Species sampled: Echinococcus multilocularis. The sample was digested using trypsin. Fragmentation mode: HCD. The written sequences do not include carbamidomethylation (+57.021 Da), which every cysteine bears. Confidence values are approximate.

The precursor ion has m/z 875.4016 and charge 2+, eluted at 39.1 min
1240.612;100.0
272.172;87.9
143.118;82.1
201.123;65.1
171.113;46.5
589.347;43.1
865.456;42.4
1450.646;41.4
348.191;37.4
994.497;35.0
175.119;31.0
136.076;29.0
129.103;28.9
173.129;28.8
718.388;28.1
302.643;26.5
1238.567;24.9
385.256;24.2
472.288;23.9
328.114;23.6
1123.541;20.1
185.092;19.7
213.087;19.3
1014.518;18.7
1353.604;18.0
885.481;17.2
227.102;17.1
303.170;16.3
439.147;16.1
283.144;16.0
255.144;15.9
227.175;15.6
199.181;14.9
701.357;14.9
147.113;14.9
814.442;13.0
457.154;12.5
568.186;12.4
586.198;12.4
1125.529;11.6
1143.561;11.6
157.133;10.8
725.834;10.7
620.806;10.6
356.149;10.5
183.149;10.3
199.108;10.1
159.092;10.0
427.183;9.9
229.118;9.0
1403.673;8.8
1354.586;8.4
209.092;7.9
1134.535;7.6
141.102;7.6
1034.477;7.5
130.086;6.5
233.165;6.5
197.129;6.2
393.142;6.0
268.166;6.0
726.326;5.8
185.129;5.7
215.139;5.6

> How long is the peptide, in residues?
Peptide length = 15 residues.

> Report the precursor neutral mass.
1748.789 Da [(m/z − 1.00728) × 2].

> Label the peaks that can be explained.
175.119 -> y1; 272.172 -> y2; 385.256 -> y3; 589.347 -> y5; 718.388 -> y6; 865.456 -> y7; 994.497 -> y8; 1123.541 -> y9; 1238.567 -> y10; 1353.604 -> y11; 1450.646 -> y12; 725.834 -> y12^2; 171.113 -> b2; 255.144 -> y2-NH3; 701.357 -> y6-NH3; 143.118 -> a2; 185.092 -> PD-CO internal; 199.108 -> EP-CO internal; 209.092 -> EP-H2O internal; 213.087 -> PD internal; 227.102 -> EP internal; 328.114 -> PDD internal; 457.154 -> EPDD internal; 586.198 -> PDDEE internal

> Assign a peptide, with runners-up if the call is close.
GIEPDDEEFEGFIPR
Match probability: 99%

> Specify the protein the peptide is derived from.
PAT complex subunit CCDC47 (EmuJ_000347200, A0A068XW11), residues 81 to 95.

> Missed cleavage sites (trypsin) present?
Count: 0.